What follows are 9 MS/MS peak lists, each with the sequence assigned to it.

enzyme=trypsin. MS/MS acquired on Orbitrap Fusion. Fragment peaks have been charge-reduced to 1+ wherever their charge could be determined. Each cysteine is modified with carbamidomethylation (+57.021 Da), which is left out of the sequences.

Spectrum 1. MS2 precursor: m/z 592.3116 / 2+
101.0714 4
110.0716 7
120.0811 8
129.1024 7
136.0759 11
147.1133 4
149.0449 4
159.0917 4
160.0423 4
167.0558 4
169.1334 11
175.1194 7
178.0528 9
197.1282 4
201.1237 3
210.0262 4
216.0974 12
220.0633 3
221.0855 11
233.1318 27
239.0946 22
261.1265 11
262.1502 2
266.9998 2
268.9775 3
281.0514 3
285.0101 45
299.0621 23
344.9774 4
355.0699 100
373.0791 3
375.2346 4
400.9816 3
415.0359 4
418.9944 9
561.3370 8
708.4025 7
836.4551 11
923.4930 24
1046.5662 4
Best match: M(+15.99)LSQFSVLSR (0.99)
PTMs: oxidation on M1 | Error: +1.6 ppm | Precursor neutral mass: 1182.609 Da | Order taken from the database: M1-L2, S6-V7
Identified fragments: 233.13 is a2+; 923.49 is y8+; 261.13 is b2+; 836.46 is y7+; 561.34 is y5+; 120.08 is imm(F); 175.12 is y1+; 708.40 is y6+; 197.13 is b2-CH4SO+; 101.07 is imm(Q); 375.23 is y3+; 262.15 is y2+

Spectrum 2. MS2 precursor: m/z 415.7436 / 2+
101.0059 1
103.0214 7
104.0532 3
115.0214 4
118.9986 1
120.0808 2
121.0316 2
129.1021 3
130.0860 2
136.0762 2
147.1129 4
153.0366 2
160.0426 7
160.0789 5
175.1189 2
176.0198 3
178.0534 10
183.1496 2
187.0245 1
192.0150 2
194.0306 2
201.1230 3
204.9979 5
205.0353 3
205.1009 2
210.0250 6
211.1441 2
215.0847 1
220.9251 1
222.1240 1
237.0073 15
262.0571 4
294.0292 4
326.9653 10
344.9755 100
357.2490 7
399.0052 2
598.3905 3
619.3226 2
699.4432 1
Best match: MTAGIPLK (0.90)
PTMs: none | Error: -0.6 ppm | Precursor neutral mass: 829.473 Da | Order taken from the database: A3-I5, P6-L7
Identified fragments: 357.25 is y3+; 147.11 is y1+; 104.05 is imm(M); 598.39 is y6+; 129.10 is y1-H2O+; 130.09 is y1-NH3+; 205.10 is a2+; 215.08 is b2-H2O+; 699.44 is y7+

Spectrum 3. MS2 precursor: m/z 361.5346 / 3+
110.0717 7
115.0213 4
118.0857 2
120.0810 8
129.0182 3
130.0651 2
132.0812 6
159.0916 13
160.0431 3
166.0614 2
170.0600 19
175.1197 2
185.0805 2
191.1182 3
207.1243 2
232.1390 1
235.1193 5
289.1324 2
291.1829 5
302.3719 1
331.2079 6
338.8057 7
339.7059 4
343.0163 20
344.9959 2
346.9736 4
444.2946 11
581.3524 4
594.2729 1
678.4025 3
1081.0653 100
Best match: WFAPHIVGR (0.99)
PTMs: none | Error: -0.2 ppm | Precursor neutral mass: 1081.582 Da | Order taken from the database: W1-A3
Identified fragments: 159.09 is imm(W); 444.29 is y4+; 120.08 is imm(F); 110.07 is imm(H); 331.21 is y3+; 291.18 is y5++; 339.71 is y6++; 581.35 is y5+; 678.40 is y6+; 175.12 is y1+; 232.14 is y2+

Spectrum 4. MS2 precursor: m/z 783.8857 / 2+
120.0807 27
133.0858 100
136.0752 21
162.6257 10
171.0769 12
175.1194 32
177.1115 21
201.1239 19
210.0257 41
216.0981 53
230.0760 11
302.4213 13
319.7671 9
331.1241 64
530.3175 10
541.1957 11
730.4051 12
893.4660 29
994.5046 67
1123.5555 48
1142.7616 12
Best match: TNDLETYAEEIIR (0.99)
PTMs: none | Error: -0.3 ppm | Precursor neutral mass: 1565.757 Da | Order taken from the database: T1-N2, A8-E9, E10-I12
Identified fragments: 994.50 is y8+; 331.12 is b3+; 216.10 is b2+; 1123.56 is y9+; 175.12 is y1+; 893.47 is y7+; 136.08 is imm(Y); 730.41 is y6+; 230.08 is int ND; 530.32 is y4+

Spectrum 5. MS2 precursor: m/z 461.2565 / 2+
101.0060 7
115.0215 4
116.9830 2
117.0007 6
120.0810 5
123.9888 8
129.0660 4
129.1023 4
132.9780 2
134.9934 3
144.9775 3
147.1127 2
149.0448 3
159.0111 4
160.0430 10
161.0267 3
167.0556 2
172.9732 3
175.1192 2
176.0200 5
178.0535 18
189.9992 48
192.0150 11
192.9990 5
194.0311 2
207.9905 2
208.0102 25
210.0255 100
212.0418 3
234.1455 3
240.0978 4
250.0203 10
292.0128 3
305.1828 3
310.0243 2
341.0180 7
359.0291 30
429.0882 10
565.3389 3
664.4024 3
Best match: EQVFLASK (0.90)
PTMs: none | Error: +1.9 ppm | Precursor neutral mass: 920.498 Da | Order taken from the database: E1-Q2, F4-L5
Identified fragments: 120.08 is imm(F); 129.10 is y1-H2O+; 240.10 is b2-H2O+; 305.18 is y3+; 234.15 is y2+; 664.40 is y6+; 565.34 is y5+; 147.11 is y1+

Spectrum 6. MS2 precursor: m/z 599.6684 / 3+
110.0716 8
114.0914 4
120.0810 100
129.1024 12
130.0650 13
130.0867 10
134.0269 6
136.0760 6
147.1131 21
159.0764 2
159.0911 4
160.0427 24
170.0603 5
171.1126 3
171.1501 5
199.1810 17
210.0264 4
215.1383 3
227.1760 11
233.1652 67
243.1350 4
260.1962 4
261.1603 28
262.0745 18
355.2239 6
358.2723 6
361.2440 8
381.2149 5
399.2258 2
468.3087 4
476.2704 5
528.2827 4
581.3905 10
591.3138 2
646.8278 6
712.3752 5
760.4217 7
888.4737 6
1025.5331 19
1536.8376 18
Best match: FLLLEGVHQNAVDTLK (0.99)
PTMs: none | Error: +0.1 ppm | Precursor neutral mass: 1795.983 Da | Order taken from the database: F1-L2, L4-E5, G6-V7, N10-V12
Identified fragments: 120.08 is imm(F); 233.17 is a2+; 261.16 is b2+; 147.11 is y1+; 1025.53 is y9+; 1536.84 is y14+; 199.18 is int LL-CO; 129.10 is y1-H2O+; 227.18 is int LL; 130.09 is y1-NH3+; 110.07 is imm(H); 361.24 is y3+; 760.42 is y7+; 646.83 is y12-H2O++; 888.47 is y8+; 476.27 is y4+; 712.38 is y13++; 260.20 is y2+; 243.14 is int LE; 215.14 is int TL; 171.11 is int AV; 399.23 is int LEGV; 591.31 is y11++

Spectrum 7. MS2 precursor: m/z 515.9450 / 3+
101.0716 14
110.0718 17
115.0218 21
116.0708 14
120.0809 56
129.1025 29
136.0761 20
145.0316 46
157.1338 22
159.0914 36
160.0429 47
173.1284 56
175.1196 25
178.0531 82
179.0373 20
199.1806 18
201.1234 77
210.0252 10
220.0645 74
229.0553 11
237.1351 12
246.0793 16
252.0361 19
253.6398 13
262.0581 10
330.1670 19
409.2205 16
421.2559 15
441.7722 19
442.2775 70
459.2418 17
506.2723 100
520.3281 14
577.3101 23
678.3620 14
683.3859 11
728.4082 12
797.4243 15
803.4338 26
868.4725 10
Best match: AIVHVYNATAPSFR (0.99)
PTMs: none | Error: +2.1 ppm | Precursor neutral mass: 1544.813 Da | Order taken from the database: A1-H4, S12-F13
Identified fragments: 506.27 is y4+; 120.08 is imm(F); 175.12 is y1+; 577.31 is y5+; 157.13 is a2+; 136.08 is imm(Y); 110.07 is imm(H); 409.22 is y3+; 797.42 is b7+; 421.26 is b4+; 520.33 is b5+; 678.36 is y6+; 253.64 is y4++; 683.39 is b6+; 868.47 is b8+

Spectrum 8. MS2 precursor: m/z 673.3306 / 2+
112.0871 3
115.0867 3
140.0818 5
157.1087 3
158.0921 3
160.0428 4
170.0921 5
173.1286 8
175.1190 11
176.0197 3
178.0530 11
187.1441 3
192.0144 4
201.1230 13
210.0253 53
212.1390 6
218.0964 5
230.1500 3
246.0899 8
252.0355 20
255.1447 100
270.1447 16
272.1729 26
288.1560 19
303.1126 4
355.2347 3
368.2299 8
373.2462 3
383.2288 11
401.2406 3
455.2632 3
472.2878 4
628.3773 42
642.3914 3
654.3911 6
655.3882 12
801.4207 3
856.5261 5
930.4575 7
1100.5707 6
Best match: NMGIEQQAAEVR (0.90)
PTMs: none | Error: +0.8 ppm | Precursor neutral mass: 1344.647 Da | Order taken from the database: N1-M2, Q6-V11
Identified fragments: 175.12 is y1+; 246.09 is b2+; 930.46 is y8+; 1100.57 is y10+; 218.10 is a2+; 303.11 is b3+; 112.09 is imm(R-NH3); 158.09 is y1-NH3+; 157.11 is y1-H2O+; 801.42 is y7+

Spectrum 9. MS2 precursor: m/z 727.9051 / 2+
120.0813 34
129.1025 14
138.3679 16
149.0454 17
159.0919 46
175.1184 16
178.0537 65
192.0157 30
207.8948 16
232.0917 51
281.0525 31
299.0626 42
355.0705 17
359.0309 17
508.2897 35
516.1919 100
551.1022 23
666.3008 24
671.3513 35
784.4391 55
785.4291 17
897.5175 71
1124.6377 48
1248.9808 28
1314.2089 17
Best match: SGSVNLLLYSVFR (0.99)
PTMs: none | Error: +1.9 ppm | Precursor neutral mass: 1453.796 Da | Order taken from the database: S1-S3, N5-L6, S10-F12
Identified fragments: 897.52 is y7+; 784.44 is y6+; 232.09 is b3+; 1124.64 is y9+; 671.35 is y5+; 508.29 is y4+; 120.08 is imm(F); 175.12 is y1+